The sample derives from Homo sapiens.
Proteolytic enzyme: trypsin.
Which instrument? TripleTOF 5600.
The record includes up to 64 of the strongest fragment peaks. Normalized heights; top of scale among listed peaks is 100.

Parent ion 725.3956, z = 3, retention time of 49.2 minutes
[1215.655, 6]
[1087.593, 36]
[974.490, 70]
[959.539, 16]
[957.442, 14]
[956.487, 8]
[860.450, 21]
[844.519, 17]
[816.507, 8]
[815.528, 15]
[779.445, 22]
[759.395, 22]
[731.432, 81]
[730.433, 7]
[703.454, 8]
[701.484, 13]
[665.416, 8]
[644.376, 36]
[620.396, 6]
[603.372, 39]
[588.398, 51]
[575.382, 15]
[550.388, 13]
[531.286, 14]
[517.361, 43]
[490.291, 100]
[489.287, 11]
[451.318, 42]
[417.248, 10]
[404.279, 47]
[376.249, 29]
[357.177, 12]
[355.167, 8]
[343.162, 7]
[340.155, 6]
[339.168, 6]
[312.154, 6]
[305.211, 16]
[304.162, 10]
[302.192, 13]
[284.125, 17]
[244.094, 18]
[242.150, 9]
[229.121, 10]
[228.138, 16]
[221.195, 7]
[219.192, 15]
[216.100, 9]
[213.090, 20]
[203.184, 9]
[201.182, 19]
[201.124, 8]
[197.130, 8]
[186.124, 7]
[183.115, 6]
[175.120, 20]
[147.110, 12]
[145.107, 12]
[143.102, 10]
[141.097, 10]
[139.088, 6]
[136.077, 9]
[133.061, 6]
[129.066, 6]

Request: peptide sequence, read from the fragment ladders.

Precursor neutral mass is 2173.165 Da (m/z 725.3956, charge state 3+).

For the y series, read from the C-terminus and start from water plus a proton (19.018):
y1 175.120: +156.102 = R
y2 304.162: +129.042 = E
y3 417.248: +113.086 = L/I
y4 531.286: +114.038 = N
y5 644.376: +113.090 = L/I
y6 759.395: +115.019 = D
y7 860.450: +101.055 = T
y8 974.490: +114.040 = N
Spacing between the final y ion and MH+: 1199.68 = a gap (residues unknown)

Reading the b ions from the N-terminus, with a proton (1.007) as the start:
b1 376.249: +375.242 = A with the terminal +304.21
b2 490.291: +114.042 = N
b3 603.372: +113.081 = L/I
b4 731.432: +128.060 = Q
b5 844.519: +113.087 = L/I
b6 959.539: +115.020 = D
b7 1087.593: +128.054 = Q

Between the cleavages of b 1087.593 and y 974.490, by the precursor mass: 113.10 = L/I

(itraq8)-ANLQIDQINTDLNLER is the matched peptide, and its calculated mass is 2173.165 Da. The masses do not tell L from I, so that choice is not read from the ladders.

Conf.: 99%
Explained peaks:
m/z 175.12: y1 +R
m/z 304.16: y2 +E
m/z 417.25: y3 +L
m/z 531.29: y4 +N
m/z 644.38: y5 +L
m/z 759.40: y6 +D
m/z 860.45: y7 +T
m/z 974.49: y8 +N
m/z 1215.66: y10 +QI
m/z 376.25: b1 +(itraq8)-A
m/z 490.29: b2 +N
m/z 603.37: b3 +L
m/z 731.43: b4 +Q
m/z 844.52: b5 +I
m/z 959.54: b6 +D
m/z 1087.59: b7 +Q
m/z 956.49: y8-H2O
m/z 575.38: a3
m/z 242.15: int. LQ
m/z 244.09: int. DQ
m/z 343.16: int. DLN
m/z 357.18: int. QID
m/z 305.21: tag ion
Another precursor seems to contribute: (itraq8)-VIAINVDDPDAANYNDINDVK(itraq8) (4+, m/z 724.89): y1 451.32, b2 517.36, y2 550.39, b3 588.40, y3 665.42, b4 701.48, b5 815.53